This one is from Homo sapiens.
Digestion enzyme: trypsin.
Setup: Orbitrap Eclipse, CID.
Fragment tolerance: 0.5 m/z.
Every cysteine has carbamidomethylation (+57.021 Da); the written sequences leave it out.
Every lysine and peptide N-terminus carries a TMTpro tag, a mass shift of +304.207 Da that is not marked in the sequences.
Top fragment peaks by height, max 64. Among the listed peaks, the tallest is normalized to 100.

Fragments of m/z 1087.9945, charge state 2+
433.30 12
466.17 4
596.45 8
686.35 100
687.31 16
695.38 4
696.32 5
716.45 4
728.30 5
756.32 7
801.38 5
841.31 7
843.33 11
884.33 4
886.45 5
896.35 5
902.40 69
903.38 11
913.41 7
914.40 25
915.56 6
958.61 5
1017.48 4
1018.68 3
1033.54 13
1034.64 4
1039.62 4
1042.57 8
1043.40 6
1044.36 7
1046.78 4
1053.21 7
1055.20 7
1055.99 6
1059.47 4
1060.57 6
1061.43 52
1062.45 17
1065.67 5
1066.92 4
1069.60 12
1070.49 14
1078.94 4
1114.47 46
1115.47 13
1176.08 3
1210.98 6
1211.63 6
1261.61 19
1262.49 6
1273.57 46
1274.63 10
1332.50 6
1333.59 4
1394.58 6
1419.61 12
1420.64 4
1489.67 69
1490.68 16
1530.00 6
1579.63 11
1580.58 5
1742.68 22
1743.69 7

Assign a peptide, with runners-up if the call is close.
QYCSAFPDTDGYFGSR, 0.99

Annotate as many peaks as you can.
433.30 (b1), 466.17 (y4), 596.45 (b2), 686.35 (y6), 687.31 (y6+i), 728.30 (a3), 756.32 (b3), 801.38 (y7), 843.33 (b4), 884.33 (y8-H2O), 886.45 (a5), 896.35 (b5-H2O), 902.40 (y8), 903.38 (y8+i), 914.40 (b5), 915.56 (b5+i), 1017.48 (y9), 1033.54 (a6), 1044.36 (b6-NH3), 1061.43 (b6), 1062.45 (b6+i), 1078.94 (precursor-H2O^2), 1114.47 (y10), 1115.47 (y10+i), 1261.61 (y11), 1262.49 (y11+i), 1273.57 (b8), 1274.63 (b8+i), 1332.50 (y12), 1333.59 (y12+i), 1419.61 (y13), 1420.64 (y13+i), 1489.67 (b10), 1490.68 (b10+i), 1579.63 (y14), 1580.58 (y14+i), 1742.68 (y15), 1743.69 (y15+i)

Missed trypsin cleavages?
There are none.